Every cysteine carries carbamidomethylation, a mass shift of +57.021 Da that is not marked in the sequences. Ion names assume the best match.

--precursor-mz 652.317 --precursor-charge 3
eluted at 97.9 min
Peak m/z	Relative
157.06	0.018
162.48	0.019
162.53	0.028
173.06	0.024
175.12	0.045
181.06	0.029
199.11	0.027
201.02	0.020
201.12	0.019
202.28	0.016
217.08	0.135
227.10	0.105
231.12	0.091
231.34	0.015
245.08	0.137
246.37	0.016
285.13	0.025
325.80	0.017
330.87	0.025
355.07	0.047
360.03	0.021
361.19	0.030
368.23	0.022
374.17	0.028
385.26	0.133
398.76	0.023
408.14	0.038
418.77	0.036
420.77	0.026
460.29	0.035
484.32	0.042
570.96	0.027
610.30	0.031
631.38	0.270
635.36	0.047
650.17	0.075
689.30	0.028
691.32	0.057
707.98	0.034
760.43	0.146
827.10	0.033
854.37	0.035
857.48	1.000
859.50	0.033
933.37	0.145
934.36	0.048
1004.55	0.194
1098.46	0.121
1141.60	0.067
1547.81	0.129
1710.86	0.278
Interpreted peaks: y1 (175.12); int. PE-CO (199.11); a2 (217.08); int. PE (227.10); b2 (245.08); int. HF (285.13); y3-NH3 (368.23); int. FPE (374.17); y3 (385.26); b3 (408.14); y4 (484.32); y5 (631.38); y10 2+ (635.36); y6 (760.43); y7 (857.48); b7-H2O (933.37); b7-NH3 (934.36); y8 (1004.55); b8 (1098.46); y9 (1141.60); y12 (1547.81); y13 (1710.86)
Top hit: DEYYDKHFPEFVPLR [0.99]
Calculated monoisotopic mass: 1953.9261 Da; Cleavages seen: 11 of 14

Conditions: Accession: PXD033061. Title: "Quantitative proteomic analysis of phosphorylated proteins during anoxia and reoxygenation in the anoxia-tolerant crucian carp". Origin (species): Carassius carassius. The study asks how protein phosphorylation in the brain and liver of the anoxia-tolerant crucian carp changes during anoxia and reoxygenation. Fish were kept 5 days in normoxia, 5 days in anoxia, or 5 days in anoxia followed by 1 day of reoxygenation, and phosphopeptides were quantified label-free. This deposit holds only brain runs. Conditions of this sample: material: brain; extract: phosphopeptides (TiO2 enrichment). The peptides result from digestion with trypsin. The peptides were measured on Q Exactive.